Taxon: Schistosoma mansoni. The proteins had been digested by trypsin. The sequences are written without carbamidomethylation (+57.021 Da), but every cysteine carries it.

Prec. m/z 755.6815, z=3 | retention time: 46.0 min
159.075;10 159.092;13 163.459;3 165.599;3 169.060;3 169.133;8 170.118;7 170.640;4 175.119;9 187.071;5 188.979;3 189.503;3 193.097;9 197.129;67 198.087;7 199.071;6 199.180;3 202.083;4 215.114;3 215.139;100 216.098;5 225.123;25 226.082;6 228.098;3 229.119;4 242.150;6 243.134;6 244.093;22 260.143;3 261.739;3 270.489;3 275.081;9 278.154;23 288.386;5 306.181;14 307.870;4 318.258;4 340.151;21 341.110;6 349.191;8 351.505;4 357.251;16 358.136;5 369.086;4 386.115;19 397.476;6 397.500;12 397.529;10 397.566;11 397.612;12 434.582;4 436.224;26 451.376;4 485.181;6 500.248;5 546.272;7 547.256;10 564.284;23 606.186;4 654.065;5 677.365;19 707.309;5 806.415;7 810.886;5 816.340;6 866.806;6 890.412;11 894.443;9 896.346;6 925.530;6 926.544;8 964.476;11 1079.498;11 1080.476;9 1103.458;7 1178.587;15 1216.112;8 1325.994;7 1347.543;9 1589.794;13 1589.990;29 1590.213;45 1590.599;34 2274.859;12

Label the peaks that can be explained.
278.154 y2 +MK, 349.191 y3 +A, 436.224 y4 +S, 564.284 y5 +Q, 677.365 y6 +I, 806.415 y7 +E, 964.476 y9 +AS, 1079.498 y10 +D, 890.412 y16(2+), 243.134 b2 +EI, 260.143 y2-H2O, 546.272 y5-H2O, 547.256 y5-NH3, 225.123 b2-H2O, 340.151 b3-H2O, 215.139 a2, 358.136 internal DQN, 500.248 internal DDRI

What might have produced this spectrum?
EIDQNSDDRIDASEIQSAMK
Conf.: almost certain
Alternatives: none close

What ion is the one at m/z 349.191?
That peak, m/z 349.191, is y3: the last 3 residues (AMK), charge 1+.

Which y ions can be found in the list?
y2, y3, y4, y5, y6, y7, y9, y10 and y16.

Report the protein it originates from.
Mitochondrial carrier protein-related (G4VEN7), residues 87 to 106.

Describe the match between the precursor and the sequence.
The calculated m/z equals 755.6815; accordingly, the error equals 0.0 ppm.